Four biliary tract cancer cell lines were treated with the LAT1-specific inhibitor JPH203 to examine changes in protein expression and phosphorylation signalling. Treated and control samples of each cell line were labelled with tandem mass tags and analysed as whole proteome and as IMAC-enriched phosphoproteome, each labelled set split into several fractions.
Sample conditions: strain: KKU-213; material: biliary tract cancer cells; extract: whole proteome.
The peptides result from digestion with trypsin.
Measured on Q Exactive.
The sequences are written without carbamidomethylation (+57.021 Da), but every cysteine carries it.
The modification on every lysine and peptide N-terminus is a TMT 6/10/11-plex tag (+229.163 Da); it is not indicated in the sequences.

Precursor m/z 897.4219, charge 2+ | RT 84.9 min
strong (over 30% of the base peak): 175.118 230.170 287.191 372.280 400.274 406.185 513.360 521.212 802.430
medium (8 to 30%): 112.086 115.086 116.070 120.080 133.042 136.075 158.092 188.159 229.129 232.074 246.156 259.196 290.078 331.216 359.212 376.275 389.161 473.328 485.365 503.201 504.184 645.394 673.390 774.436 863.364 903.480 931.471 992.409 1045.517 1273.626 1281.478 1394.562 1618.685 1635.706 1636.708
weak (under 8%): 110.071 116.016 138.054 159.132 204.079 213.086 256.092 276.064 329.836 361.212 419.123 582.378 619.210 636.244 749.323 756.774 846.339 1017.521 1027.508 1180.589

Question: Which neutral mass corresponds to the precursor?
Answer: It comes to 1792.829 Da, via (m/z − 1.00728) × 2.

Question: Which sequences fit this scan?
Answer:
  GLLCEENIDDCAR: near certain

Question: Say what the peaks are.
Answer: 230.17 is whole tag | 406.19 is y3 | 175.12 is y1 | 287.19 is b1 | 400.27 is b2 | 521.21 is y4 | 372.28 is a2 | 513.36 is b3 | 802.43 is b5 | 1045.52 is b7 | 931.47 is b6 | 673.39 is b4 | 158.09 is y1-NH3 | 259.20 is a1 | 246.16 is y2 | 133.04 is imm(C(cam)) | 645.39 is a4 | 863.36 is y7 | 774.44 is a5 | 903.48 is a6 | 504.18 is y4-NH3 | 112.09 is imm(R-NH3) | 229.13 is y2-NH3 | 389.16 is y3-NH3 | 485.37 is a3 | 992.41 is y8 | 1394.56 is y11 | 1273.63 is b9 | 290.08 is int. CE | 503.20 is y4-H2O | 232.07 is int. CA | 1281.48 is y10 | 419.12 is int. CEE | 276.06 is int. DC | 636.24 is y5 | 1017.52 is a7 | 619.21 is y5-NH3 | 749.32 is y6 | 1027.51 is b7-H2O | 204.08 is int. CA-CO | 846.34 is y7-NH3

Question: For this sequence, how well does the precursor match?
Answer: The theoretical m/z is 897.4216, which gives an error of +0.3 ppm.

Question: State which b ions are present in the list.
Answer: b1, b2, b3, b4, b5, b6, b7 and b9.

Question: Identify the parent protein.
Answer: Neurogenic locus notch homolog protein 2 (NOTCH2, Q04721), residues 1219 to 1231.